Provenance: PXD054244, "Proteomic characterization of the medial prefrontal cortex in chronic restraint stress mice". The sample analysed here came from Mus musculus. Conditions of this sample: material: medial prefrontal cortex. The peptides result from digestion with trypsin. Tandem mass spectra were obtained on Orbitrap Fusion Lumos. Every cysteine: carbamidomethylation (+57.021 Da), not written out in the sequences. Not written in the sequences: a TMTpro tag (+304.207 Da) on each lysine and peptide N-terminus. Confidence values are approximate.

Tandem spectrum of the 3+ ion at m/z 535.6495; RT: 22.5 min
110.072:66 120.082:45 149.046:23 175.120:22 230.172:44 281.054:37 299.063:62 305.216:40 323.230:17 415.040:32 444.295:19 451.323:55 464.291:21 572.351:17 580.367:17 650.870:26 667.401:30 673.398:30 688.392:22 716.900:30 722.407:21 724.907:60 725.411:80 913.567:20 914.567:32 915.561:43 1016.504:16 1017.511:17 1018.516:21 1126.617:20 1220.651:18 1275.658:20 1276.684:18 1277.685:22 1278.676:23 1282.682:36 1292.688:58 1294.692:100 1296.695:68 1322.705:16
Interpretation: RQTFTSEK
Confidence: 0.90
Also possible: none
Theoretical neutral mass: 1603.9179 Da; Error: +5.5 ppm; Bond coverage: 3 of 7; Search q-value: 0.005; Protein: Stalled ribosome sensor GCN1 (Gcn1, E9PVA8); Location: 522-529; Species: Mus musculus
What each peak is: 120.082 (immonium F), 305.216 (intact tag), 451.323 (y1), 572.351 (b2-NH3), 580.367 (y2), 667.401 (y3), 673.398 (b3-NH3), 1126.617 (y7-H2O)